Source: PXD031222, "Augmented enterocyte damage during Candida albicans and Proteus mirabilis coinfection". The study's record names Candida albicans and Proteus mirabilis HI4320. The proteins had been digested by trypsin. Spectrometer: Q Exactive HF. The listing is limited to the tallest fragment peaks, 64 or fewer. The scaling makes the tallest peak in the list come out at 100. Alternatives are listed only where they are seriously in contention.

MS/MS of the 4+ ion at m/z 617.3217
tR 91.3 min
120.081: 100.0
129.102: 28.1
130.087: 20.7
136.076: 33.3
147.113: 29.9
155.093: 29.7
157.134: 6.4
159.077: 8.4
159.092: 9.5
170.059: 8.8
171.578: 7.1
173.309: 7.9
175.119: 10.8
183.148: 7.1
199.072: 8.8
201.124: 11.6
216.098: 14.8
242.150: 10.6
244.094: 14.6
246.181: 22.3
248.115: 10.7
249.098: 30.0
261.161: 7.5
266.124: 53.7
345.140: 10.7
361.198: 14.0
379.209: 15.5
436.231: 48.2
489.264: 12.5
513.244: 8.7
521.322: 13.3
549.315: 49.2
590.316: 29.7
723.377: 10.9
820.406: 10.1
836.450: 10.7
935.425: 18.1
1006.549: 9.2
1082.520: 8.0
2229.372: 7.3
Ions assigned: 147.11 = y(1) +K, 246.18 = y(2) +V, 489.26 = y(4) +NE, 590.32 = y(5) +T, 820.41 = y(7) +TE, 935.43 = y(8) +D, 266.12 = b(2) +HQ, 379.21 = b(3) +I, 436.23 = b(4) +G, 549.32 = b(5) +L, 129.10 = y(1)-H2O, 130.09 = y(1)-NH3, 248.12 = b(2)-H2O, 249.10 = b(2)-NH3, 361.20 = b(3)-H2O, 521.32 = a(5), 216.10 = int. TN, 242.15 = int. QI, 244.09 = int. NE, 261.16 = int. IF, 345.14 = int. ETN, 513.24 = int. PGSDR, 120.08 = imm F
Top hit: HQIGLPGSDRPIIFDTETNEVK (99%)
Mods: none
Formula: C108H172N30O36
Calculated monoisotopic mass: 2465.2551 Da
Mass error: +1.1 ppm
Intensity explained: 75%
Cleavages seen: 10 of 21
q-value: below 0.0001
Protein match: Phage protein (PMI3474, B4F2P1)
Protein's organism: Proteus mirabilis